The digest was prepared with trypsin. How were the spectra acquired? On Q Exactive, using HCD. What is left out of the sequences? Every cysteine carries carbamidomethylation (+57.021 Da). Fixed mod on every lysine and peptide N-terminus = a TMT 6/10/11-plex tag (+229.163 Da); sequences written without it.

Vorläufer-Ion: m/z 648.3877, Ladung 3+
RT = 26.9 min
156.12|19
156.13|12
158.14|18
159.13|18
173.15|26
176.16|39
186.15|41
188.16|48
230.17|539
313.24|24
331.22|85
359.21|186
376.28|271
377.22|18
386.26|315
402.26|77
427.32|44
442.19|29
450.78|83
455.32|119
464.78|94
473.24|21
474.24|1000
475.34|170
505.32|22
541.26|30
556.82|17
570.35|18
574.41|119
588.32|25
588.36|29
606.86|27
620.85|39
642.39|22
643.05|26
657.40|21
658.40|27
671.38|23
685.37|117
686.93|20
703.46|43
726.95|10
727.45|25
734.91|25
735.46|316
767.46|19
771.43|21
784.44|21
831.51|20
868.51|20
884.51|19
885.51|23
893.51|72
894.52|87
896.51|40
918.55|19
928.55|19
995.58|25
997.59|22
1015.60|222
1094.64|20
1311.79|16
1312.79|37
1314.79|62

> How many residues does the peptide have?
A total of 11 residues.

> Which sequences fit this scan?
EDPKPSQEVVK
Certainty: 0.99

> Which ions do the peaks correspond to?
474.24 is b2, 230.17 is whole tag, 735.46 is y9^2+, 376.28 is y1, 1015.60 is y7, 359.21 is b1, 475.34 is y2, 455.32 is internal PK, 574.41 is y3, 685.37 is b8^2+, 464.78 is b4^2+, 331.22 is a1, 427.32 is internal PK-CO, 703.46 is y4, 896.51 is internal PKPSQE, 620.85 is b7^2+, 541.26 is internal PSQEV, 442.19 is internal PSQE, 734.91 is b9^2+, 997.59 is y7-H2O, 642.39 is prec-H2O^3+, 784.44 is b10^2+, 831.51 is y5, 686.93 is y8^2+, 928.55 is b4, 767.46 is internal PKPSQ, 918.55 is y6, 570.35 is internal DPK, 556.82 is b6^2+

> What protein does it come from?
Histone-lysine N-methyltransferase Smyd1 (Smyd1, P97443), residues 293 to 303.

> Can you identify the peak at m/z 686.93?
The ion at m/z 686.93 is y8^2+, corresponding to the last 8 residues (KPSQEVVK), charge 2+.